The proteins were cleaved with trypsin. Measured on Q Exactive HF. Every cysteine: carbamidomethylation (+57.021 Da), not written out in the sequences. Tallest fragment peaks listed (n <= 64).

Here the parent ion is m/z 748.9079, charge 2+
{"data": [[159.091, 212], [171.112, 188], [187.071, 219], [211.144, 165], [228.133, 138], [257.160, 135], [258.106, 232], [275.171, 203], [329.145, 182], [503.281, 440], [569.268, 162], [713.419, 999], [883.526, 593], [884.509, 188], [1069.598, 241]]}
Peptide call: VAGEAWGLPIIDQK (50%); else VAGEAWGLPLIDQK (50%)
The I/L forms fit the peaks equally well.
Identified fragments, assuming the first: {"159.09": "Imm-W", "171.11": "b2", "187.07": "int(GE)", "211.14": "int(LP)", "228.13": "b3", "257.16": "y2-H2O", "258.11": "int(AGE)", "275.17": "y2", "329.15": "int(AGEA)", "503.28": "y4", "713.42": "y6", "883.53": "y8", "1069.60": "y9"}